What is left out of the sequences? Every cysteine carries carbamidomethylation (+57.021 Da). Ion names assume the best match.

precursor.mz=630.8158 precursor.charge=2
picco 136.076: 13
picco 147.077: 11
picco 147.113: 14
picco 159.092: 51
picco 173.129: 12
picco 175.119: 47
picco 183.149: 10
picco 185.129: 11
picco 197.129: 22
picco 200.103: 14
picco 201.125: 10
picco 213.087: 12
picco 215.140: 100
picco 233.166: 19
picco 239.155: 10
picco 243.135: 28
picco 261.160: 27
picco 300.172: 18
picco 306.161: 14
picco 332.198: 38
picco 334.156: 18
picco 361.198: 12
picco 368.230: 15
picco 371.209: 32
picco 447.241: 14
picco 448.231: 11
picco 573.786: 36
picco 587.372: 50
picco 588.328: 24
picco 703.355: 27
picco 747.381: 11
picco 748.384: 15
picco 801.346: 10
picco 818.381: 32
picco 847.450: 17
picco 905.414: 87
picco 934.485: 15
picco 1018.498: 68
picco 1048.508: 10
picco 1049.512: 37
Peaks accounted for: 175.119: y1; 361.198: y2; 588.328: y4; 703.355: y5; 818.381: y6; 905.414: y7; 1018.498: y8; 243.135: b2; 215.140: a2; 173.129: internal LS-CO; 201.125: internal LS; 300.172: internal LW; 159.092: imm(W)
Peptide: EILSDDNLWR 99%
Monoisotopic mass: 1259.6146 Da; Matched intensity: 50%; Bonds covered: 7 of 9; From protein: CRAL-TRIO domain-containing protein (A0A8R2AJK6); Location: 250-259; Taxon: Bombyx mori; Residues whose order the peaks leave open: E1-I2, N7-L8

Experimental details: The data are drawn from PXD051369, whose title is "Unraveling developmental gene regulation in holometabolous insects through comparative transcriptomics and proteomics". The analysed material came from Bombyx mori. Sample details: material: whole animal; time: pupa, day 3 post-pupation; stage: pupa. Cleaved with trypsin. Spectra were acquired by HCD fragmentation; the instrument was Orbitrap Exploris 480.